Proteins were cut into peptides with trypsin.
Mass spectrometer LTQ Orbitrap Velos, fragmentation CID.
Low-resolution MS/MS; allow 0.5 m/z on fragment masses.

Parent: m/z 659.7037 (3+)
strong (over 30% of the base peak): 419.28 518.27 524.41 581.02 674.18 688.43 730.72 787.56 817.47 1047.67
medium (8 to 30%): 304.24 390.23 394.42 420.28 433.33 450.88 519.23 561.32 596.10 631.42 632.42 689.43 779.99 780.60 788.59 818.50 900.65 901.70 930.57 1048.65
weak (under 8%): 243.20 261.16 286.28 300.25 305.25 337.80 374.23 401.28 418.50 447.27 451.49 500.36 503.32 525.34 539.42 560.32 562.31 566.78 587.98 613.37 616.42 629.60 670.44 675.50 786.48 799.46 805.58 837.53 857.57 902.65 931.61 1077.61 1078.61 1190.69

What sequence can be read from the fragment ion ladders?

Precursor (3+) at m/z 659.7037: neutral mass 1976.089 Da.

The y ions, taken from the C-terminus, build up from water plus a proton (19.018):
y2 304.24: +285.22 = perhaps E + R, or V + W (order unknown)
y3 419.28: +115.04 = D
y4 518.27: +98.99 = V
y5 631.42: +113.15 = L/I
y6 688.43: +57.01 = G
y7 817.47: +129.04 = E
y8 930.57: +113.10 = L/I
y9 1077.61: +147.04 = a gap consistent with F, or M(+15.99)
y10 1190.69: +113.08 = L/I
Spacing between the final y ion and MH+: 786.41 = unidentified residues

b ions read from the N-terminal end; the starting point is a proton (1.007):
b1 433.33: +432.32 = Q with the terminal +304.21
b2 561.32: +127.99 = Q
b4 787.56: +226.24 = perhaps E + P, or L/I + L/I (order unknown)
b5 900.65: +113.09 = L/I
b6 1047.67: +147.02 = a gap consistent with F, or M(+15.99)

Reading, N- to C-terminus: [iTRAQ8plex]-QQ[gap 226.24]L[gap 147.02]LEGLVD[gap 285.22] (unresolved stretches are given as masses). Each L may be isoleucine.

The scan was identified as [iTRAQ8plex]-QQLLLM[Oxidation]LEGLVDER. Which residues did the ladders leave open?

- LL: calculated 226.168, observed 226.24
- M[Oxidation]: calculated 147.035, observed 147.02
- ER: calculated 285.144, observed 285.22
Whole peptide: calculated 1976.092 Da, measured 1976.089.

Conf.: 99%
Labelled peaks: 304.24 is y2; 419.28 is y3; 518.27 is y4; 631.42 is y5; 688.43 is y6; 817.47 is y7; 930.57 is y8; 1077.61 is y9; 539.42 is y9++; 1190.69 is y10; 596.10 is y10++; 433.33 is b1; 561.32 is b2; 787.56 is b4; 394.42 is b4++; 900.65 is b5; 450.88 is b5++; 1047.67 is b6; 524.41 is b6++; 581.02 is b7++; 674.18 is b9++; 730.72 is b10++; 779.99 is b11++; 837.53 is b12++; 286.28 is y2-H2O; 401.28 is y3-H2O; 500.36 is y4-H2O; 613.37 is y5-H2O; 670.44 is y6-H2O; 799.46 is y7-H2O; 420.28 is y3 isotope; 519.23 is y4 isotope; 562.31 is b2 isotope; 632.42 is y5 isotope; 689.43 is y6 isotope; 788.59 is b4 isotope; 818.50 is y7 isotope; 901.70 is b5 isotope; 931.61 is y8 isotope; 1048.65 is b6 isotope; 1078.61 is y9 isotope